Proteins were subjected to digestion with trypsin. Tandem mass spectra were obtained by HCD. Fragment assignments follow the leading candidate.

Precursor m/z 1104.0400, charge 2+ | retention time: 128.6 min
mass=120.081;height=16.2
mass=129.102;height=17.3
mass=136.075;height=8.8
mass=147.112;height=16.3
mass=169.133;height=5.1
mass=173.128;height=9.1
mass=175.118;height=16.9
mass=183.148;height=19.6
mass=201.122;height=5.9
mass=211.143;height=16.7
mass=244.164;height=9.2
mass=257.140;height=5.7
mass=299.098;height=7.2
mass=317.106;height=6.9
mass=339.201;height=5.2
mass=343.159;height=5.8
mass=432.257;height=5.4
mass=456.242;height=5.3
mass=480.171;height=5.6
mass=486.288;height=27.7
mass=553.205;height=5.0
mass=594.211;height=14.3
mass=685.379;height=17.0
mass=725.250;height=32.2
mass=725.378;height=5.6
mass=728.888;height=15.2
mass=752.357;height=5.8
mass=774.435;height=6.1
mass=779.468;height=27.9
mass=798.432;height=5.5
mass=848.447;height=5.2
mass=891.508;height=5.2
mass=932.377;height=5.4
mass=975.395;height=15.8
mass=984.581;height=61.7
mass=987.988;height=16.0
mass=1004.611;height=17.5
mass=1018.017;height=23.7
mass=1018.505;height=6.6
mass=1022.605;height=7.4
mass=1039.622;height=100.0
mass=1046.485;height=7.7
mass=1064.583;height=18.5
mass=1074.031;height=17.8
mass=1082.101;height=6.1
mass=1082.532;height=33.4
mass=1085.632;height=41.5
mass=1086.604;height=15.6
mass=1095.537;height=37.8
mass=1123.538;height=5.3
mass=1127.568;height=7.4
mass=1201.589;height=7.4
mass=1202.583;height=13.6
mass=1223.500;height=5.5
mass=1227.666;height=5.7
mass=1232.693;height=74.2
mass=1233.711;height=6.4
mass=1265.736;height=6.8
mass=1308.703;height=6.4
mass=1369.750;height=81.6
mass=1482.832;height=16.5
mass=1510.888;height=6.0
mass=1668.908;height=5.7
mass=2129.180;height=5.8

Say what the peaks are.
175.118 y(1), 432.257 y(4), 774.435 y(7), 984.581 y(9), 1085.632 y(10), 1232.693 y(11), 1369.750 y(12), 685.379 y(12)++, 1482.832 y(13), 1018.017 y(18)++, 317.106 b(3), 480.171 b(4), 594.211 b(5), 725.250 b(6), 975.395 b(8), 1223.500 b(10), 798.432 y(14)-H2O++, 299.098 b(3)-H2O, 1095.537 precursor-NH3++, 173.128 int LS-CO, 183.148 int PL-CO, 201.122 int LS, 211.143 int PL, 339.201 int PLQ, 120.081 F immonium, 136.075 Y immonium

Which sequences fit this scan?
[+43.0058]-ESGYNMIHFTPLQTLGLSR, probability 99%

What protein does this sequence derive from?
Glycogen debranching enzyme (AGL, P35573), residues 152 to 170.

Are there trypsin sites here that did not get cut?
The peptide contains none.

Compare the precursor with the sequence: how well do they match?
By calculation the m/z is 1104.0493, which means an error of -8.4 ppm.

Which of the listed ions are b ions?
b3, b4, b5, b6, b8 and b10.